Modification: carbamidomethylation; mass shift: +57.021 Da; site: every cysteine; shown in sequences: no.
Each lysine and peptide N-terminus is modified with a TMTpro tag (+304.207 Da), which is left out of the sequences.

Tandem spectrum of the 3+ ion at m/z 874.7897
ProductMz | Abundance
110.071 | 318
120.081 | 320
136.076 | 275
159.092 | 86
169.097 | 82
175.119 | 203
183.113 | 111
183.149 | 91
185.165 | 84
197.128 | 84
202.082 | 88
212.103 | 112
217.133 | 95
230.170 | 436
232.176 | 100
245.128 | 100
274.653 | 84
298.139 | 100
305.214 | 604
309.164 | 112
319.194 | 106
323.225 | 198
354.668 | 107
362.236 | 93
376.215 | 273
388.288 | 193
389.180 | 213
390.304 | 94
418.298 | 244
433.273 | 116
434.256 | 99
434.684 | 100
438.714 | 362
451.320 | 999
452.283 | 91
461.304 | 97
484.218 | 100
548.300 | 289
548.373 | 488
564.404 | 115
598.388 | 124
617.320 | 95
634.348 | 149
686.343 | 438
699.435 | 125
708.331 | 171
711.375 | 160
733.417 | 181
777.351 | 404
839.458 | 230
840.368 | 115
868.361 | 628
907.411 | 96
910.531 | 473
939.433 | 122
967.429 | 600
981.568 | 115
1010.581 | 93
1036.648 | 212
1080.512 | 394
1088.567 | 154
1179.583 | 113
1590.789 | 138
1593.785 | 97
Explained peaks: y1 +K (451.32); y2 +F (598.39); y3 +T (699.44); y5 +PN (910.53); y6 +A (981.57); b1 +G (362.24); b2 +A (433.27); b3 +D (548.30); b4 +C (708.33); b5 +C (868.36); b6 +V (967.43); b7 +L (1080.51); b8 +V (1179.58); a5 (840.37); a6 (939.43); imm(F) (120.08); whole tag (305.21)
Match: GADCCVLVFDVTAPNTFK
Conf.: high, 99%
Calculated mass: 2621.3479 Da; Share of listed intensity explained: 41%; Source protein: Ras-related protein Rab-7a (Rab7a, P51150); Location: 80-97; Residues the ladder does not order: F9-T12, P14-N15

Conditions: Species of origin: Mus musculus. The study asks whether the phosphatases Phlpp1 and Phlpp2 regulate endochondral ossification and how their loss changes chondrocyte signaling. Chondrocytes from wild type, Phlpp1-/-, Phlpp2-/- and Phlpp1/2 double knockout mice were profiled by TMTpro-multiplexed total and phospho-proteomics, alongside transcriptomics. Sample conditions: material: chondrocytes; extract: total protein (unenriched); fraction: 08. The sample was digested using trypsin. Which instrument? Orbitrap Fusion Lumos.